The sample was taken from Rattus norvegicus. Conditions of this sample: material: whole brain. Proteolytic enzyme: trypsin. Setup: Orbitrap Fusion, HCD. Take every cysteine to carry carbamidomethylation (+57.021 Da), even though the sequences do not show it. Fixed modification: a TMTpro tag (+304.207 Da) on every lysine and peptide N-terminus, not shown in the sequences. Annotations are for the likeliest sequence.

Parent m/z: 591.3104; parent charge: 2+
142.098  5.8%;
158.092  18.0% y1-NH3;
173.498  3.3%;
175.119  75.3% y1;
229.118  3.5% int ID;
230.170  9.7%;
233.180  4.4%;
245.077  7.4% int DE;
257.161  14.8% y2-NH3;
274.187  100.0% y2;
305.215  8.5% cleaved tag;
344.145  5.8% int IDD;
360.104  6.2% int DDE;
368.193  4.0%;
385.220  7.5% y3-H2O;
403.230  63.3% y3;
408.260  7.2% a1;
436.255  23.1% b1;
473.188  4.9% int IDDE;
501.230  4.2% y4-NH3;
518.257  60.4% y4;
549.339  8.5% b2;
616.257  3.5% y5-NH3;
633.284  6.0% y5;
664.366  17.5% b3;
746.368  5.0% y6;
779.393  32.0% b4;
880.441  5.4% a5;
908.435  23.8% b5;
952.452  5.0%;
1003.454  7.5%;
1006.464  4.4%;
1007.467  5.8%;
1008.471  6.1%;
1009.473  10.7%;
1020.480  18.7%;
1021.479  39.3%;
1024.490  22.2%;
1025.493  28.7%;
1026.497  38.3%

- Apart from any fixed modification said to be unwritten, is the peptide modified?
  No, there is none to report.

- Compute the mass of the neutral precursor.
  It comes to 1180.606 Da, via (m/z − 1.00728) × 2.

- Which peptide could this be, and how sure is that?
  {"MIDDEVR": "99%"}